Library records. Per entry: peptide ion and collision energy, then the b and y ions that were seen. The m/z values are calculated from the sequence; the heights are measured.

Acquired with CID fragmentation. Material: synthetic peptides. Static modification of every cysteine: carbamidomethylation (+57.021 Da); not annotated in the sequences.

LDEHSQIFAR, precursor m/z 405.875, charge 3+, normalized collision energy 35
1. 175.119 <14> [y1]
2. 197.116 <27> [y3^2+]
3. 229.118 <116> [b2]
4. 246.156 <73> [y2]
5. 248.114 <6> [b4^2+]
6. 253.658 <22> [y4^2+]
7. 291.630 <12> [b5^2+]
8. 317.687 <4> [y5^2+]
9. 355.659 <69> [b6^2+]
10. 358.161 <6> [b3]
11. 361.203 <28> [y6^2+]
12. 393.224 <378> [y3]
13. 412.201 <5> [b7^2+]
14. 429.733 <45> [y7^2+]
15. 485.735 <139> [b8^2+]
16. 494.254 <264> [y8^2+]
17. 495.220 <246> [b4]
18. 506.309 <133> [y4]
19. 521.254 <1> [b9^2+]
20. 551.767 <1000> [y9^2+]
21. 582.252 <8> [b5]
22. 634.367 <10> [y5]
23. 710.310 <98> [b6]
24. 721.399 <23> [y6]
25. 823.394 <22> [b7]
26. 858.458 <4> [y7]
27. 970.463 <1> [b8]

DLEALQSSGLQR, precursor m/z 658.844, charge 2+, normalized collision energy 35
1. 229.118 <110> [b2]
2. 303.178 <171> [y2]
3. 324.177 <5> [y6^2+]
4. 358.161 <148> [b3]
5. 388.206 <9> [y7^2+]
6. 416.262 <135> [y3]
7. 429.198 <395> [b4]
8. 444.749 <11> [y8^2+]
9. 473.283 <651> [y4]
10. 480.267 <18> [y9^2+]
11. 542.282 <794> [b5]
12. 544.788 <281> [y10^2+]
13. 560.315 <498> [y5]
14. 601.330 <14> [y11^2+]
15. 647.347 <932> [y6]
16. 670.341 <248> [b6]
17. 757.373 <427> [b7]
18. 775.406 <1000> [y7]
19. 844.405 <263> [b8]
20. 888.490 <387> [y8]
21. 901.426 <57> [b9]
22. 959.527 <378> [y9]
23. 1014.510 <205> [b10]
24. 1088.569 <63> [y10]
25. 1142.569 <146> [b11]

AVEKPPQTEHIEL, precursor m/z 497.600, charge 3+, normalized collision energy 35
1. 171.113 <51> [b2]
2. 261.145 <3> [y2]
3. 263.155 <1> [b5^2+]
4. 300.155 <3> [b3]
5. 311.682 <1> [b6^2+]
6. 371.193 <2> [y6^2+]
7. 374.229 <2> [y3]
8. 375.711 <10> [b7^2+]
9. 426.235 <2> [b8^2+]
10. 428.250 <1> [b4]
11. 435.222 <1> [y7^2+]
12. 490.756 <1> [b9^2+]
13. 511.287 <1> [y4]
14. 525.303 <1> [b5]
15. 532.275 <13> [y9^2+]
16. 559.285 <8> [b10^2+]
17. 596.322 <60> [y10^2+]
18. 615.828 <20> [b11^2+]
19. 622.356 <1> [b6]
20. 640.330 <3> [y5]
21. 660.843 <1000> [y11^2+]
22. 680.349 <101> [b12^2+]
23. 710.378 <20> [y12^2+]
24. 741.378 <17> [y6]
25. 750.414 <1> [b7]
26. 851.462 <1> [b8]
27. 869.436 <1> [y7]
28. 966.489 <1> [y8]
29. 1063.542 <13> [y9]
30. 1117.564 <1> [b10]

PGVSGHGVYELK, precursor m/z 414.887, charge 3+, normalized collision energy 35
1. 147.113 <51> [y1]
2. 155.081 <58> [b2]
3. 195.123 <2> [y3^2+]
4. 254.150 <231> [b3]
5. 260.197 <540> [y2]
6. 268.135 <254> [b6^2+]
7. 296.646 <111> [b7^2+]
8. 326.189 <17> [y5^2+]
9. 341.182 <27> [b4]
10. 346.180 <81> [b8^2+]
11. 354.700 <11> [y6^2+]
12. 398.203 <61> [b5]
13. 423.229 <54> [y7^2+]
14. 427.711 <97> [b9^2+]
15. 451.740 <50> [y8^2+]
16. 492.233 <1000> [b10^2+]
17. 495.256 <172> [y9^2+]
18. 535.262 <53> [b6]
19. 544.790 <244> [y10^2+]
20. 548.775 <71> [b11^2+]
21. 552.303 <130> [y4]
22. 573.301 <816> [y11^2+]
23. 651.371 <44> [y5]
24. 691.352 <54> [b8]
25. 708.393 <257> [y6]
26. 845.452 <3> [y7]
27. 854.416 <19> [b9]
28. 902.473 <4> [y8]
29. 983.458 <33> [b10]
30. 989.505 <5> [y9]

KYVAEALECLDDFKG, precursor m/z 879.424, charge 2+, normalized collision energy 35
1. 292.166 <50> [b2]
2. 351.203 <451> [y3]
3. 391.234 <136> [b3]
4. 462.271 <159> [b4]
5. 466.230 <308> [y4]
6. 492.211 <24> [y8^2+]
7. 581.257 <241> [y5]
8. 584.271 <15> [y10^2+]
9. 589.300 <15> [b10^2+]
10. 591.314 <373> [b5]
11. 646.813 <30> [b11^2+]
12. 648.792 <13> [y11^2+]
13. 662.351 <357> [b6]
14. 684.311 <20> [y12^2+]
15. 694.341 <140> [y6]
16. 704.327 <94> [b12^2+]
17. 775.435 <666> [b7]
18. 777.861 <64> [b13^2+]
19. 815.377 <78> [y14^2+]
20. 841.908 <151> [b14^2+]
21. 854.371 <712> [y7]
22. 904.477 <580> [b8]
23. 983.414 <786> [y8]
24. 1064.508 <218> [b9]
25. 1096.498 <677> [y9]
26. 1167.535 <863> [y10]
27. 1177.592 <399> [b10]
28. 1292.619 <532> [b11]
29. 1296.578 <399> [y11]
30. 1367.615 <634> [y12]
31. 1407.646 <1000> [b12]
32. 1466.683 <501> [y13]
33. 1554.714 <748> [b13]
34. 1629.746 <321> [y14]

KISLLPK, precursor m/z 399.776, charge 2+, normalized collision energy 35
1. 147.113 <54> [y1]
2. 242.186 <63> [b2]
3. 244.166 <504> [y2]
4. 278.197 <3> [b5^2+]
5. 279.186 <2> [y5^2+]
6. 326.723 <3> [b6^2+]
7. 329.218 <10> [b3]
8. 335.729 <5> [y6^2+]
9. 357.250 <57> [y3]
10. 442.302 <32> [b4]
11. 470.334 <39> [y4]
12. 555.386 <328> [b5]
13. 557.366 <1000> [y5]
14. 652.439 <78> [b6]
15. 670.450 <992> [y6]

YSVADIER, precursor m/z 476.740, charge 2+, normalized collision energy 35
1. 175.119 <40> [y1]
2. 251.103 <369> [b2]
3. 302.158 <1> [y5^2+]
4. 304.162 <95> [y2]
5. 350.171 <74> [b3]
6. 351.693 <106> [y6^2+]
7. 395.209 <16> [y7^2+]
8. 417.246 <119> [y3]
9. 421.208 <132> [b4]
10. 532.273 <408> [y4]
11. 536.235 <57> [b5]
12. 603.310 <895> [y5]
13. 649.319 <15> [b6]
14. 702.378 <1000> [y6]
15. 778.362 <18> [b7]
16. 789.410 <194> [y7]

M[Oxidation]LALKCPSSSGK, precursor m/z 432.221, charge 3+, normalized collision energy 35
1. 146.087 <5> [y3^2+]
2. 147.113 <33> [y1]
3. 204.134 <6> [y2]
4. 233.119 <214> [y5^2+]
5. 261.127 <172> [b2]
6. 281.645 <78> [y6^2+]
7. 287.175 <13> [b5^2+]
8. 291.166 <7> [y3]
9. 332.164 <94> [b3]
10. 361.661 <58> [y7^2+]
11. 367.190 <97> [b6^2+]
12. 378.198 <159> [y4]
13. 425.708 <473> [y8^2+]
14. 445.248 <40> [b4]
15. 459.233 <31> [b8^2+]
16. 465.230 <22> [y5]
17. 482.250 <336> [y9^2+]
18. 517.769 <1000> [y10^2+]
19. 546.265 <46> [b10^2+]
20. 562.283 <184> [y6]
21. 573.343 <39> [b5]
22. 574.311 <152> [y11^2+]
23. 574.776 <152> [b11^2+]
24. 722.314 <34> [y7]
25. 733.374 <27> [b6]
26. 830.426 <1> [b7]
27. 850.409 <1> [y8]
28. 917.458 <1> [b8]

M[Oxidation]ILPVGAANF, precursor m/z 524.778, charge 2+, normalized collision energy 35
1. 166.086 <522> [y1]
2. 261.127 <232> [b2]
3. 280.129 <256> [y2]
4. 351.166 <654> [y3]
5. 374.211 <691> [b3]
6. 422.203 <149> [y4]
7. 471.264 <62> [b4]
8. 479.225 <398> [y5]
9. 570.332 <297> [b5]
10. 578.293 <14> [y6]
11. 627.353 <120> [b6]
12. 675.346 <771> [y7]
13. 698.391 <1000> [b7]
14. 769.428 <374> [b8]
15. 788.430 <60> [y8]
16. 883.471 <670> [b9]
17. 901.514 <16> [y9]